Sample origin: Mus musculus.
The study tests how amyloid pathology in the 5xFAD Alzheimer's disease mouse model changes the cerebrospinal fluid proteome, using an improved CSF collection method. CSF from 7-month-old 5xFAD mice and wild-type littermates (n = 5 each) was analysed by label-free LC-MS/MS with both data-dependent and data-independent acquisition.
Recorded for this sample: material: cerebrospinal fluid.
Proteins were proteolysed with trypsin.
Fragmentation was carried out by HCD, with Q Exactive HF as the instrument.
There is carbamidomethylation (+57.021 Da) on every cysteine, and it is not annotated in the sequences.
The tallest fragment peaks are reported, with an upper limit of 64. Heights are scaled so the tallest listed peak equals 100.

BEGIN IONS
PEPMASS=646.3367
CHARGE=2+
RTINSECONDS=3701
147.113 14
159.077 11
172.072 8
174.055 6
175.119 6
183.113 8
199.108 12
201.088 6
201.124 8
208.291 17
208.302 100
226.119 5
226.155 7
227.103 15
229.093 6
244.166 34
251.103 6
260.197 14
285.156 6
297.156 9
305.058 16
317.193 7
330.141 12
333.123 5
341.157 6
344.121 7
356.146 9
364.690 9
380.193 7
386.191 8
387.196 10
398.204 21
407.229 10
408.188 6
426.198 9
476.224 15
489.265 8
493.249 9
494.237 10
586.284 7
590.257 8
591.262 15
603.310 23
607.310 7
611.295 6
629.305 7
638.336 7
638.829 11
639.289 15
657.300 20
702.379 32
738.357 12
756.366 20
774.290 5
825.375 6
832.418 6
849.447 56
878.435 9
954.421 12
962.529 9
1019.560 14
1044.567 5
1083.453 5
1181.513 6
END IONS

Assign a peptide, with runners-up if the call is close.
TGNGLFVNNDLK - 99%

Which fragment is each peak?
147.113 (y1), 159.077 (b2), 229.093 (GNG internal), 260.197 (y2), 285.156 (NGL internal), 330.141 (b4), 344.121 (NND internal), 426.198 (b5-NH3), 489.265 (y4), 586.284 (y5-NH3), 603.310 (y5), 702.379 (y6), 832.418 (y7-NH3), 849.447 (y7), 962.529 (y8), 1019.560 (y9)